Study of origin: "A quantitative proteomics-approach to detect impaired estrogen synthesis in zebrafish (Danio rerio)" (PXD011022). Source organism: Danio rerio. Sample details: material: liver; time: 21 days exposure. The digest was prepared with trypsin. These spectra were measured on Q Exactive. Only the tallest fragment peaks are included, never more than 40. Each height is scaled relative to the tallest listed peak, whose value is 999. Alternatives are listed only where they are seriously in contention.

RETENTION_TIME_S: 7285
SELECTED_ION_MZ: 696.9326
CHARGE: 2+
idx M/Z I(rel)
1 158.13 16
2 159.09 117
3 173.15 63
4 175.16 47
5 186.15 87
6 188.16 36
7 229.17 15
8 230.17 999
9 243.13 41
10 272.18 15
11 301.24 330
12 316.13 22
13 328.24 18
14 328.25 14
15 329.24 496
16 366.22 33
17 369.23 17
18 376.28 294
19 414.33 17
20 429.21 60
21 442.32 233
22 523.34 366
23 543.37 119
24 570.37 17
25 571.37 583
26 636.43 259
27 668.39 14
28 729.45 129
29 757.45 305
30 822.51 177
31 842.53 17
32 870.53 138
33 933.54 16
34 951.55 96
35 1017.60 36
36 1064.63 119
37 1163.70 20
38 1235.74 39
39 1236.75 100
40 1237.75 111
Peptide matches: {"[TMT6plex]-VLEWIFK[TMT6plex]": 0.99}
Modified residues: a TMT 6/10/11-plex tag on the N-terminus and a TMT 6/10/11-plex tag on K7
Chemical formula: C64[13C]8H111N11[15N]2O14
Monoisotopic mass: 1391.8583 Da
Intensity explained: 88%
Backbone bonds with an ion: 6 of 6
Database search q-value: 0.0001
Taxon: Danio rerio
Stretches of unproven order: none
Assigned peaks: intact tag at 230.17, b3 at 571.37, b1 at 329.24, y2 at 523.34, a1 at 301.24, b4 at 757.45, y1 at 376.28, y3 at 636.43, b2 at 442.32, y4 at 822.51, b5 at 870.53, a4 at 729.45, y6 at 1064.63, a3 at 543.37, imm. W at 159.09, y5 at 951.55, LEW internal at 429.21, LE internal at 243.13, b6 at 1017.60, EW internal at 316.13, a5 at 842.53, a2 at 414.33, y5-H2O at 933.54